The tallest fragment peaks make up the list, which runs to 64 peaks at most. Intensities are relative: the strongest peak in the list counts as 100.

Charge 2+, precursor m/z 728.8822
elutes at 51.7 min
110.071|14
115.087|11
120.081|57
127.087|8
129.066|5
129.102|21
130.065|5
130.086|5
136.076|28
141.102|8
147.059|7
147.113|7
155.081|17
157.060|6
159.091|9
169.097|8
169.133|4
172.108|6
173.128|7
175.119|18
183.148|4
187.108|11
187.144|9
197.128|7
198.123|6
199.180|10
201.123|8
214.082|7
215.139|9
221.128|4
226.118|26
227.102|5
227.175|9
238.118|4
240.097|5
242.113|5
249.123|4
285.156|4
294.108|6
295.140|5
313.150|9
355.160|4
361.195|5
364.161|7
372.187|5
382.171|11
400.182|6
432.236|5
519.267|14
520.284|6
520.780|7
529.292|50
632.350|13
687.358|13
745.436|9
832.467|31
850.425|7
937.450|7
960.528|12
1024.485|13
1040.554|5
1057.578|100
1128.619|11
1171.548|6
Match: SSGPAPQSLLSAWR - high
PTMs: none
Error: +1.9 ppm
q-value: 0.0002
Observed mass: 1455.750 Da
Order not fixed by the main ion series: S1-P4
Labelled peaks: [(127.087, "internal-GP-CO"), (141.102, "internal-PA-CO"), (155.081, "internal-GP"), (157.060, "b2-H2O+"), (159.091, "imm W"), (169.097, "internal-PA"), (173.128, "internal-SL-CO"), (175.119, "y1+"), (198.123, "internal-PQ-CO"), (199.180, "internal-LL-CO"), (201.123, "internal-SL"), (214.082, "b3-H2O+"), (226.118, "internal-PQ"), (227.175, "internal-LL"), (242.113, "internal-SGP"), (295.140, "internal-PQS-H2O"), (313.150, "internal-PQS"), (361.195, "y2+"), (372.187, "a5+"), (382.171, "b5-H2O+"), (400.182, "b5+"), (432.236, "y3+"), (519.267, "y4+"), (520.284, "y9-H2O++"), (520.780, "y9-NH3++"), (529.292, "y9++"), (632.350, "y5+"), (745.436, "y6+"), (832.467, "y7+"), (960.528, "y8+"), (1040.554, "y9-NH3+"), (1057.578, "y9+"), (1128.619, "y10+")]

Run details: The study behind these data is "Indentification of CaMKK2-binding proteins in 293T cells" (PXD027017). This sample is of Homo sapiens origin. Conditions of this sample: strain: HEK293T; material: cells; genotype: overexpression of Flag-CaMKK2; treatment: pull-down with bait Flag-CaMKK2; extract: anti-Flag immunoprecipitate. Protease used: trypsin. Peptides were fragmented with HCD and the spectra were recorded on Q Exactive.